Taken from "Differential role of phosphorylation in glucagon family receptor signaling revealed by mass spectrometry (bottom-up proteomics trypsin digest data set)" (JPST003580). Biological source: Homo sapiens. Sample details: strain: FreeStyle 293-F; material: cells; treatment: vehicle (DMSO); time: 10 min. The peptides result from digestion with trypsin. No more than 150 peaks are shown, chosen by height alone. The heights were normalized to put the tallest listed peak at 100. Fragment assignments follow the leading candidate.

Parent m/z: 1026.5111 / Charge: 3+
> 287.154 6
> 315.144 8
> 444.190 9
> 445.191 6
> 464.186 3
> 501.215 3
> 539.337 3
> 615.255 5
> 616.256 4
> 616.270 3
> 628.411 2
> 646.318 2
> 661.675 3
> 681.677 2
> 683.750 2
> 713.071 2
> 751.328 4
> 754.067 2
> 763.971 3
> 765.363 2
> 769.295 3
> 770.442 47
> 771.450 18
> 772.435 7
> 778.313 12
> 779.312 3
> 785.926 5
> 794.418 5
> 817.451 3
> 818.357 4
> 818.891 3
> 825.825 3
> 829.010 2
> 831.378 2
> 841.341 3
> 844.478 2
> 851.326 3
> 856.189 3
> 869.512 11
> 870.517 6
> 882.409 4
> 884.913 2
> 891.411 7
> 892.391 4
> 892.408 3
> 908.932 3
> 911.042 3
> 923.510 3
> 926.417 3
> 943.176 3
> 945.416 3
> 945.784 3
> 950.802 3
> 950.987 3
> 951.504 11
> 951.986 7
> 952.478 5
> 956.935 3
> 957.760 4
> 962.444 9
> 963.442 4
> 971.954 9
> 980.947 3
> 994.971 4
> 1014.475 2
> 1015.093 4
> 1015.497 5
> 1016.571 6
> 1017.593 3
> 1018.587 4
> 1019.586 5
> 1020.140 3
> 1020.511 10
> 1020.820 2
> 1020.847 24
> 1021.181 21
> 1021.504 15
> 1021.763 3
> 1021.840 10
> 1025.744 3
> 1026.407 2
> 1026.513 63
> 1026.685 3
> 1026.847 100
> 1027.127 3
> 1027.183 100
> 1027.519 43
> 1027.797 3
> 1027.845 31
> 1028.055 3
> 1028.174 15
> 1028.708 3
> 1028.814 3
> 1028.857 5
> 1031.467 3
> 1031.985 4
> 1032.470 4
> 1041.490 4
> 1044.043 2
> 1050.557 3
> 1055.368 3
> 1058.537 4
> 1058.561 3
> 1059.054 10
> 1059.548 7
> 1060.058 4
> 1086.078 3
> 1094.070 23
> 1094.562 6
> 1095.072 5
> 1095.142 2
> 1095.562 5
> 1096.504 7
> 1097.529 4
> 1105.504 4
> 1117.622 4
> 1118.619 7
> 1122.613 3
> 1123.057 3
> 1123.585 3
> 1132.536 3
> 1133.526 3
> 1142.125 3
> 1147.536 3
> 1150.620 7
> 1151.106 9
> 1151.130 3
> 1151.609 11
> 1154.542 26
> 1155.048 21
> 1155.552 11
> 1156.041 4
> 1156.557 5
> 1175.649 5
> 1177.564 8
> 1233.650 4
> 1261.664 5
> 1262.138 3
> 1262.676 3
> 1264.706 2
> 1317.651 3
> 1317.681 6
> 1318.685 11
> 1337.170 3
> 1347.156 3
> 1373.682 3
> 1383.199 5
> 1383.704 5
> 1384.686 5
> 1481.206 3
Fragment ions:
  287.154 a2
  315.144 b2
  444.190 b3
  501.215 b4
  615.255 b5
  616.256 b5 isotope
  770.442 y7
  771.450 y7 isotope
  778.313 b6
  779.312 b6 isotope
  794.418 y15^2+
  869.512 y8
  870.517 y8 isotope
  891.411 b7
  892.408 b7 isotope
  908.932 b16^2+
  945.416 b8-NH3
  950.987 y18^2+
  962.444 b8
  963.442 b8 isotope
  971.954 b18-H2O^2+
  980.947 b18^2+
  1016.571 y9
  1020.511 precursor-H2O^3+
  1020.847 precursor-NH3^3+
  1021.181 precursor-NH3^3+ isotope
  1026.513 precursor^3+
  1026.847 precursor^3+ isotope
  1027.183 precursor^3+ 2nd isotope
  1027.519 precursor^3+ 3rd isotope
  1031.467 b19^2+
  1058.561 y20^2+
  1094.070 y21^2+
  1094.562 y21^2+ isotope
  1095.072 y21^2+ 2nd isotope
  1096.504 b20-NH3^2+
  1117.622 y10
  1150.620 y22^2+
  1151.130 y22^2+ isotope
  1154.542 b21^2+
  1155.048 b21^2+ isotope
  1155.552 b21^2+ 2nd isotope
  1177.564 b10
  1261.664 y12
  1262.676 y12 isotope
  1317.681 y25^2+
  1373.682 y26-NH3^2+
Proposed sequence: (+57.02)-AWEGNYLASKPDTPQTSGTFVPVANELK
ID confidence: medium, 70%
Other candidates: -
Neutral mass: 3076.511 Da